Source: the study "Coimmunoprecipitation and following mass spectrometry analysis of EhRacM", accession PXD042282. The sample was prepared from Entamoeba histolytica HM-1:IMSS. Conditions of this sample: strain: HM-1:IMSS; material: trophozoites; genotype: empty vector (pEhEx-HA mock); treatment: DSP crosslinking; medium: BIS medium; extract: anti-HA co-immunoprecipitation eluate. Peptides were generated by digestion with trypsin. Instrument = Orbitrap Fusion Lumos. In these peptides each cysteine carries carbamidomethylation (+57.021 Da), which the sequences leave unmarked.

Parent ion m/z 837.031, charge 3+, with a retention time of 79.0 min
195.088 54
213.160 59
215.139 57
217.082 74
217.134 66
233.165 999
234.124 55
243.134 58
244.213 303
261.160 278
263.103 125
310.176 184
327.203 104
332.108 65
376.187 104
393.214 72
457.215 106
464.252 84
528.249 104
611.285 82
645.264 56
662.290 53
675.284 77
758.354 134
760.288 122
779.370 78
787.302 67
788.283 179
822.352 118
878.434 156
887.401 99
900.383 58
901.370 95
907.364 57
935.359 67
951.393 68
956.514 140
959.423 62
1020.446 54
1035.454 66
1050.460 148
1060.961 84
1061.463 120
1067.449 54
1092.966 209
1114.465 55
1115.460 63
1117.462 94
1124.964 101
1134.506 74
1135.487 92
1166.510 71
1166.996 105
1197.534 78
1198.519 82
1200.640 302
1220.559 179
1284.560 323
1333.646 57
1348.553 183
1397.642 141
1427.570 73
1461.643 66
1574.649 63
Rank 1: [Gln->pyro-Glu]-QSKCQNGYVSIEGICHNCSER
Estimated probability: 0.60
Measured neutral mass: 2508.071 Da
Explained peaks: 1114.465 (y9-H2O), 1115.460 (y9-H2O+i), 1117.462 (b10-H2O), 1135.487 (b10), 1461.643 (y12)